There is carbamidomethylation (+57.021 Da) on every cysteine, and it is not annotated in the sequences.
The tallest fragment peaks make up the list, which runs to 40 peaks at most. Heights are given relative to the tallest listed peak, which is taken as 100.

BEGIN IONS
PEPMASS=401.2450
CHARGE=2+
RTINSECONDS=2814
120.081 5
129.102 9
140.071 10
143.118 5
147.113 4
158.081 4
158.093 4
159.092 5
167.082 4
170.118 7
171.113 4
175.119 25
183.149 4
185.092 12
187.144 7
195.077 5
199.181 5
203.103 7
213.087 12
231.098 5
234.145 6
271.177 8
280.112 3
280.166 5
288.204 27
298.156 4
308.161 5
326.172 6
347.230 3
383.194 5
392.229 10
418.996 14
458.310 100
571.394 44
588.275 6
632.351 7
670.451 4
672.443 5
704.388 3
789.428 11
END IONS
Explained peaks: 175.119 y1 +R, 288.204 y2 +L, 458.310 y4 +GL, 571.394 y5 +L, 672.443 y6 +T, 231.098 b2 +ET, 158.093 y1-NH3, 271.177 y2-NH3, 213.087 b2-H2O, 326.172 b3-H2O, 383.194 b4-H2O, 203.103 a2, 143.118 internal-LG-CO, 171.113 internal-LG
Call: ETLGLLR [high]
Theoretical neutral mass: 800.4756 Da | Cleavages seen: 5 of 6 | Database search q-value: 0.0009 | Protein: Translation initiation factor eIF2B subunit beta (EIF2B2, P49770) | Organism: Homo sapiens | Precursor neutral mass: 800.475 Da | Order taken from the database: G4-L5

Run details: The specimen is from Homo sapiens. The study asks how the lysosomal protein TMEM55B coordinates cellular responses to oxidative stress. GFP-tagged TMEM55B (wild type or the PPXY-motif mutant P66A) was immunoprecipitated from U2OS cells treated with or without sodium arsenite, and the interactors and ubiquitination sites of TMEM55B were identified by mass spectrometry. Experimental condition: strain: U2OS; material: cells; genotype: overexpression of TMEM55B-GFP; extract: GFP immunoprecipitation, gel bands. Enzyme: trypsin. The instrument in this experiment was Orbitrap Fusion Lumos; ions were fragmented by HCD.